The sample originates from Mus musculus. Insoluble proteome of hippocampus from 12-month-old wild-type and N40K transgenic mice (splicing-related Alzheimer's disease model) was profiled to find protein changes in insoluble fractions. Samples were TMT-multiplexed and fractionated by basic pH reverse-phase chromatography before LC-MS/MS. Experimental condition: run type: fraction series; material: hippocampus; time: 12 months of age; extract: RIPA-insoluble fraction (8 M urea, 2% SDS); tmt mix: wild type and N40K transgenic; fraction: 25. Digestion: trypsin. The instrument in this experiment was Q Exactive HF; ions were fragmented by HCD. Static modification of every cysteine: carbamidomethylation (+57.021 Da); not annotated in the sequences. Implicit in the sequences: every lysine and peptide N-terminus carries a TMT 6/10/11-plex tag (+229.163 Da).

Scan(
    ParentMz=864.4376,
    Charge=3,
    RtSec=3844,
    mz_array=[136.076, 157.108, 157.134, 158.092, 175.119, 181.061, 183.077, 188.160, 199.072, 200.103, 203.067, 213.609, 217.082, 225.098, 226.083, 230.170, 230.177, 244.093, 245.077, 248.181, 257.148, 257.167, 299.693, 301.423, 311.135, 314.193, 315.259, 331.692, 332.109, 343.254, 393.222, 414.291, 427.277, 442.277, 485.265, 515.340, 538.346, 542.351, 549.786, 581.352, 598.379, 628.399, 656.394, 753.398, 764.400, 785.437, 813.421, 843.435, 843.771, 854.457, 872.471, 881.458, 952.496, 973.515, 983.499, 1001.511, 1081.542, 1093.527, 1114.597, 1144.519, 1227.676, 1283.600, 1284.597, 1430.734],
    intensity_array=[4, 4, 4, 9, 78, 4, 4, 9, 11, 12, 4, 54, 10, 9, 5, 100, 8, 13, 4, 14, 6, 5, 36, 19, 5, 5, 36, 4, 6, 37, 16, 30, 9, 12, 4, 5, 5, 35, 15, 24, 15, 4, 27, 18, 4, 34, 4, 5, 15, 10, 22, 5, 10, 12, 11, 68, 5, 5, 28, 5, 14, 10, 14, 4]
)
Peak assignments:
  157.11 y1-H2O
  158.09 y1-NH3
  175.12 y1
  199.07 int ES-H2O
  200.10 int AQ
  203.07 int SD
  217.08 int ES
  226.08 int NE-H2O
  230.17 intact tag
  244.09 int NE
  245.08 int DE
  299.69 y5-CH4SO 2+
  314.19 y2-NH3
  315.26 a1
  331.69 y5 2+
  332.11 int SDE
  343.25 b1
  414.29 b2
  427.28 y3-NH3
  515.34 y4
  542.35 b3
  598.38 y5-CH4SO
  628.40 a4
  656.39 b4
  785.44 b5
  854.46 b6-H2O
  872.47 b6
  973.52 a7
  983.50 b7-H2O
  1001.51 b7
  1114.60 b8
  1227.68 b9
Best hit: IAQNESELISDEAQGDM(ox)ALRR
Conf.: confident, 99%
Mods: oxidation on M17 | Intensity explained: 68% | Bonds covered: 12 of 20 | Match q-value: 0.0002 | Order taken from the database: S10-D16, A18-R20